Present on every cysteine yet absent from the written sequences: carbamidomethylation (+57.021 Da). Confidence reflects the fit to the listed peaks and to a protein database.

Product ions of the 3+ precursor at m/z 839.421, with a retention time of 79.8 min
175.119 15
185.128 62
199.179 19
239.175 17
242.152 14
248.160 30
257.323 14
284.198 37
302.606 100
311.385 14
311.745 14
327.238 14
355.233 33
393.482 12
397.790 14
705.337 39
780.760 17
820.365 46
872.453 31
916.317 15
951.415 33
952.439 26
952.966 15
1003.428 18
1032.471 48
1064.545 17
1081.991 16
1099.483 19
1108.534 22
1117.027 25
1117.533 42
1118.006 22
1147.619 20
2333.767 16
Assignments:
y(2)+ 248.160
y(7)+ 705.337
y(8)+ 820.365
y(9)+ 951.415
y(21)++ 1117.027
b(2)+ 185.128
b(3)+ 284.198
b(4)+ 355.233
a(4)+ 327.238
internal AVA 242.152
y(21)++ 13C 1117.533
Match: LAVAVGSLRDSVYSFMDGAEEATK
Chance of being right: 90%
Modified residues: none; Chemical formula: C109H174N28O38S; Intensity explained: 42%; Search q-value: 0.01; Taxon: Aspergillus brasiliensis; Precursor neutral mass: 2515.241 Da; Order taken from the database: L1-A2, V5-F15, G18-A22, T23-K24

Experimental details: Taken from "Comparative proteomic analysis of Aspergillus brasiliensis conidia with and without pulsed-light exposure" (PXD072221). Sample organism: Aspergillus brasiliensis CBS 101740. The protein sample was treated with trypsin for digestion. The measurements were made on Q Exactive HF.